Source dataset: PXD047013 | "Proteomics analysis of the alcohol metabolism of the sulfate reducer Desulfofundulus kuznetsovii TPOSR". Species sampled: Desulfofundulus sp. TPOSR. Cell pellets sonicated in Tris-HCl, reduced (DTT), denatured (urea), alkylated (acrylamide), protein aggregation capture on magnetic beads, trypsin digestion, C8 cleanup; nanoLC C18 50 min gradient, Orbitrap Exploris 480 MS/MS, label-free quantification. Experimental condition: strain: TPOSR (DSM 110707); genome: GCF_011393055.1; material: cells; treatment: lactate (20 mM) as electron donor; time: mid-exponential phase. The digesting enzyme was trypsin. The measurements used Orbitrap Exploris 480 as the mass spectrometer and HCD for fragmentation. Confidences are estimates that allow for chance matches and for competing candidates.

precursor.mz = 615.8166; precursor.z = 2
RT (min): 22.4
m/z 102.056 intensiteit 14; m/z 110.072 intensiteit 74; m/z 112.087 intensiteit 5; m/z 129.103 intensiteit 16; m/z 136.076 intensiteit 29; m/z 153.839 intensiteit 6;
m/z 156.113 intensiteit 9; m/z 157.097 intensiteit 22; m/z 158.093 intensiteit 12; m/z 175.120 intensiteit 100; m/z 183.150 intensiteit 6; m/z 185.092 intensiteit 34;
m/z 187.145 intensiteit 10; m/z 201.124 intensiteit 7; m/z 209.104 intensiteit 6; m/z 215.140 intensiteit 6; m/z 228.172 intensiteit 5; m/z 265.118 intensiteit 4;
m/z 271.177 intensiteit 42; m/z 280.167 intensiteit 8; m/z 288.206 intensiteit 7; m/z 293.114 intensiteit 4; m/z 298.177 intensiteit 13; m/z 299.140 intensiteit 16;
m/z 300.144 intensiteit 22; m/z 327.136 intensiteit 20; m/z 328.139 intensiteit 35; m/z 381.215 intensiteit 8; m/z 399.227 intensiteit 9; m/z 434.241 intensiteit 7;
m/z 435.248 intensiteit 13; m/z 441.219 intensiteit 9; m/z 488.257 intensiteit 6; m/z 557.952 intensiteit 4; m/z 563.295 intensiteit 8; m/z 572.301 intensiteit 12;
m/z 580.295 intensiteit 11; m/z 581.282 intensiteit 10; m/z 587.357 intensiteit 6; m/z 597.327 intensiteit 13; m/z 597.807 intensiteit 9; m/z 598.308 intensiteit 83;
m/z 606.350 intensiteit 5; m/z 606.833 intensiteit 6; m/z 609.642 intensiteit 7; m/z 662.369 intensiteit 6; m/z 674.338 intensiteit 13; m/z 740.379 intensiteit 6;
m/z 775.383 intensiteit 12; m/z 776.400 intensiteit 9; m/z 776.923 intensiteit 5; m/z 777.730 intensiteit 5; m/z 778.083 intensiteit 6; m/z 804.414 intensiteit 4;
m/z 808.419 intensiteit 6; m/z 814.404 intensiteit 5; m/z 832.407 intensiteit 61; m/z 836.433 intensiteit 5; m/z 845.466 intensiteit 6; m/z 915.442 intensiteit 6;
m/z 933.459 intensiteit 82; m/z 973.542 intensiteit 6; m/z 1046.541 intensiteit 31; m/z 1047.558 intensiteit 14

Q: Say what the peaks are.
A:
- y1, 175.120
- y8, 933.459
- y7, 832.407
- b2, 185.092
- y9, 1046.541
- a2, 157.097
- b3, 298.177
- y5, 674.338
- y1-NH3, 158.093
- y10(2+), 572.301
- y6, 775.383
- internal LT-CO, 187.145
- b4, 399.227
- b3-H2O, 280.167
- y10-H2O(2+), 563.295
- b4-H2O, 381.215
- y4, 488.257
- internal LT, 215.140
- y8-H2O, 915.442
- imm. R-NH3, 112.087
- y7-H2O, 814.404

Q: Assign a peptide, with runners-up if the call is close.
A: {"SPLTGTWNQAR": "very high, 99%"}

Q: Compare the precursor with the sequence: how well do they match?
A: Referenced to the computed m/z of 615.8149, the error is +2.7 ppm.